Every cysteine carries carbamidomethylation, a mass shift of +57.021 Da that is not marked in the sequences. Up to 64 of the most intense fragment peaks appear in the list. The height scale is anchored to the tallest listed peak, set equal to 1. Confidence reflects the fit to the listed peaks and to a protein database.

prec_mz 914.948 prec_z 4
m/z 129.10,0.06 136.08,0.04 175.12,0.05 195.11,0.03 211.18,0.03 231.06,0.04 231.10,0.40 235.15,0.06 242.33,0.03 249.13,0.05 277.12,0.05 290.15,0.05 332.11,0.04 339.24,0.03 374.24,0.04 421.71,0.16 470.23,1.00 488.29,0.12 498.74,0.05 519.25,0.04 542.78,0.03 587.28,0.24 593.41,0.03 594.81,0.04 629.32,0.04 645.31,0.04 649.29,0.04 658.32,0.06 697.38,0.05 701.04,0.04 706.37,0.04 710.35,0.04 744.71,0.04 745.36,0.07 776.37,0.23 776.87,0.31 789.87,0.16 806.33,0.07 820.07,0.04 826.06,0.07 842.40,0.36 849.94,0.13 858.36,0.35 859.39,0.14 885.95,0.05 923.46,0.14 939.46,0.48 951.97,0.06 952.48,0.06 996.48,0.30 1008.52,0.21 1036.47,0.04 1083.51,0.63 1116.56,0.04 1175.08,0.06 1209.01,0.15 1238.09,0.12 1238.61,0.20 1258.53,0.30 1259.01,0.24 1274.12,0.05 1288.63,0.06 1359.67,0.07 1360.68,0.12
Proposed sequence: PLKNQDEINKNVM[Oxidation]SAFGLTDDQVSGPPSAPAEDR
Confidence: 99%
Mods: oxidation on M13
Formula: C154H246N44O57S
Monoisotopic mass: 3655.7424 Da
Matched intensity: 53%
Bond coverage: 18 of 33
Protein match: Protein TFG (TFG, Q92734)
Protein's organism: Homo sapiens
Assigned peaks: 175.12 is y(1); 195.11 is internal PP; 231.06 is internal DD; 290.15 is y(2); 332.11 is internal TDD; 339.24 is b(3); 421.71 is y(8)^2; 470.23 is y(9)^2; 498.74 is y(10)^2; 587.28 is y(5); 658.32 is y(6); 697.38 is b(12)^2; 706.37 is b(19)^3; 744.71 is b(20)^3; 745.36 is y(7); 842.40 is y(8); 849.94 is b(15)^2; 923.46 is b(16)^2; 939.46 is y(9); 951.97 is b(17)^2; 996.48 is y(10); 1008.52 is b(18)^2; 1083.51 is y(11); 1116.56 is b(20)^2; 1238.09 is b(22)^2; 1359.67 is b(25)^2

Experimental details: The sample was obtained from Homo sapiens. Fragmentation was done with HCD.